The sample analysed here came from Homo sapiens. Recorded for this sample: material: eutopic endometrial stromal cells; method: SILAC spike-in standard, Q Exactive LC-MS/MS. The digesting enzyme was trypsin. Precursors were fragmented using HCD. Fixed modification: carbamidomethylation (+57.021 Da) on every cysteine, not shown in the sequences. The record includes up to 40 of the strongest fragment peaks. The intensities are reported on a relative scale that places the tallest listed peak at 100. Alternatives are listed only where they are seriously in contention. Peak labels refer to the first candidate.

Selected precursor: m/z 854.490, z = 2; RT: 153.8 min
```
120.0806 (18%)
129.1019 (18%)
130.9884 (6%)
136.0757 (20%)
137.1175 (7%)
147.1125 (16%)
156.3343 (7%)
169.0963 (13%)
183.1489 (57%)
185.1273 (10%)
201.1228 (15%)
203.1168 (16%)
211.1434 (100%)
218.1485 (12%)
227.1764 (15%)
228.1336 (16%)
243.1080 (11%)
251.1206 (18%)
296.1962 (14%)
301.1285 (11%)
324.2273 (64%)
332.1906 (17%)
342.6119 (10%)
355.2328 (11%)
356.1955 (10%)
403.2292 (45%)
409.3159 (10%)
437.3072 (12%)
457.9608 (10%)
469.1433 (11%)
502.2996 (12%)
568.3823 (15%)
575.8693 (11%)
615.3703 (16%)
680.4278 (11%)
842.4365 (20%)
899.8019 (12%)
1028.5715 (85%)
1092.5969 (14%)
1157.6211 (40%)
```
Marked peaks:
- 147.1125: y1
- 218.1485: y2
- 332.1906: y3
- 403.2292: y4
- 502.2996: y5
- 615.3703: y6
- 1028.5715: y10
- 1157.6211: y11
- 211.1434: b2
- 324.2273: b3
- 437.3072: b4
- 129.1019: y1-18
- 201.1228: y2-17
- 183.1489: a2
- 409.3159: a4
- 227.1764: IL internal
- 228.1336: LN internal
Potential peptides:
1. LPILNQ(deam)PSTQIVANAK (prob. 0.65)
2. LPILNQPSTQIVANAK as its M+1 isotope (prob. 0.15)
3. LPILN(deam)QPSTQIVANAK (prob. 0.10)
Taxon: Homo sapiens | Precursor neutral mass: 1706.965 Da